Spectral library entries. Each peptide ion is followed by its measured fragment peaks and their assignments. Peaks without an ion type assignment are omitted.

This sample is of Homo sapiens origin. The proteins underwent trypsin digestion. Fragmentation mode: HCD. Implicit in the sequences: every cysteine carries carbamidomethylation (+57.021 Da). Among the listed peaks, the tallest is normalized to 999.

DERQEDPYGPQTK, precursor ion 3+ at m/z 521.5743
101.071,200 <imm. Q>
102.055,178 <imm. E>
116.070,136 <y2-NH3(2+)>
127.086,145 <int. GP-CO>
129.102,681 <y1-H2O>
130.086,221 <y1-NH3>
136.076,580 <imm. Y>
147.113,302 <y1>
155.081,129 <int. GP>
217.081,139 <a2>
226.118,177 <int. PQ>
387.155,198 <b6(2+)>
395.709,321 <y7(2+)>
473.273,246 <y4>
512.281,122 <y5-H2O>
529.234,311 <b4>
530.293,999 <y5>
658.276,299 <b5>
693.356,510 <y6>
755.294,166 <b6-H2O>
773.304,840 <b6>
790.407,434 <y7>
870.360,155 <b7>
Conf.: very high, 99%

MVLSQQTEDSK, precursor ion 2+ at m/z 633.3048
101.071,42 <imm. Q>
104.053,125 <imm. M>
129.102,110 <y1-H2O>
130.086,35 <y1-NH3>
147.113,57 <y1>
173.128,37 <int. LS-CO>
185.165,171 <int. VL-CO>
201.124,48 <int. LS>
203.121,999 <a2>
213.159,86 <int. VL>
216.097,33 <int. SQ>
231.116,565 <b2>
234.144,144 <y2>
344.157,31 <int. SQQ>
344.199,88 <b3>
349.171,50 <y3>
478.212,53 <y4>
579.262,152 <y5>
690.295,62 <y6-NH3>
707.319,97 <y6>
818.352,77 <y7-NH3>
835.378,90 <y7>
904.392,42 <y8-H2O>
922.409,528 <y8>
1017.481,51 <y9-H2O>
1018.464,36 <y9-NH3>
1035.493,513 <y9>
1134.556,55 <y10>
Conf.: very high, 99%